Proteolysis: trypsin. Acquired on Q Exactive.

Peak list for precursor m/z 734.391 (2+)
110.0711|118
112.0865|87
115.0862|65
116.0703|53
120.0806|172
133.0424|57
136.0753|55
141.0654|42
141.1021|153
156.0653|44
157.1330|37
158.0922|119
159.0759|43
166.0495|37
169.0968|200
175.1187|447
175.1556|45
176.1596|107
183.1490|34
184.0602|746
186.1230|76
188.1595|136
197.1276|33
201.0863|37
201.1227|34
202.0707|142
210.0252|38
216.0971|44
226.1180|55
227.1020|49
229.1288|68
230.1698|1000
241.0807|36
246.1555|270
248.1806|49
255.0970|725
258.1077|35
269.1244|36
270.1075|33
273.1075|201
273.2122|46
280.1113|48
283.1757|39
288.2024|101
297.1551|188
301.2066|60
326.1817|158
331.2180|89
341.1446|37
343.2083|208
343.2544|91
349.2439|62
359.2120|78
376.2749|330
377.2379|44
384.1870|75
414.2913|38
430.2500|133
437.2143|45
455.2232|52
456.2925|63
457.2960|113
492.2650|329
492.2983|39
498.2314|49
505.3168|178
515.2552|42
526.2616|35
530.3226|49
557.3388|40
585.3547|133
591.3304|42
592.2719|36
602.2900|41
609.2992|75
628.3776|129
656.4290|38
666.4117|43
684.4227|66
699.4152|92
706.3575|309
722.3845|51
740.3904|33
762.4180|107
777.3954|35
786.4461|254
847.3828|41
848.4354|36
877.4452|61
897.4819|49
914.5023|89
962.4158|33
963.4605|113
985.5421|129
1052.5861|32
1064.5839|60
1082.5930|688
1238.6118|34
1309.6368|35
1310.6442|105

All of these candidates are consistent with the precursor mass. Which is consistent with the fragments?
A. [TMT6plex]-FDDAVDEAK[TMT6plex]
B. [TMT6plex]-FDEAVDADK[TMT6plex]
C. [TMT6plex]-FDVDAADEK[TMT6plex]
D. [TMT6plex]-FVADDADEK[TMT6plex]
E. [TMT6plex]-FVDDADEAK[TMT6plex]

[TMT6plex]-FDVDAADEK[TMT6plex], listed as C.

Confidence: 99%
Interpreted peaks: 230.1698: cleaved tag | 376.2749: y1 | 492.2650: b2 | 706.3575: b4 | 505.3168: y2 | 120.0806: immonium F | 963.4605: b7 | 762.4180: y5 | 349.2439: a1 | 877.4452: y6 | 377.2379: b1 | 591.3304: b3 | 848.4354: b6 | 777.3954: b5